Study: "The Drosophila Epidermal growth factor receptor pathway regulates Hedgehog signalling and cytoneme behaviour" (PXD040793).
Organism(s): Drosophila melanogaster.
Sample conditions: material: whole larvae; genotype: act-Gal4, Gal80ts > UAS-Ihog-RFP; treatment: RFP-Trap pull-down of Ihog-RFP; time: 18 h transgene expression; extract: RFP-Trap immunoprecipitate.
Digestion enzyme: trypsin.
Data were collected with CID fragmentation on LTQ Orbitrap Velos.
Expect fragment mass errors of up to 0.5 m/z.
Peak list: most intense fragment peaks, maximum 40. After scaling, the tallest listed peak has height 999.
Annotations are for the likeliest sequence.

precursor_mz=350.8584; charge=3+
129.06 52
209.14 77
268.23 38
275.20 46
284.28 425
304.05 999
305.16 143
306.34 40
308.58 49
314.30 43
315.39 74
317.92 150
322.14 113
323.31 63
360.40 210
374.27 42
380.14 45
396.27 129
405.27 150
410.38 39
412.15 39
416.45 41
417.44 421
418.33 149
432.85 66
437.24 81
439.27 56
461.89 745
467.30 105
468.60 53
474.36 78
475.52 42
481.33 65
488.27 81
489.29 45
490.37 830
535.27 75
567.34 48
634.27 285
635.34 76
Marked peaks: 304.05: y2 | 417.44: y3 | 380.14: y6²⁺ | 461.89: y7²⁺ | 490.37: y8²⁺ | 129.06: b2 | 535.27: b5 | 268.23: b5²⁺ | 634.27: b6 | 317.92: b6²⁺ | 374.27: b7²⁺ | 418.33: y3+i | 635.34: b6+i
Assignment: AGYKDVIER [secure, 99%]
Modified residues: none; Molecular formula: C46H75N13O15; Error: +2.7 ppm; Explained intensity: 62%; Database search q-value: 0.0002; Residues the ladder does not order: K4-D5, E8-R9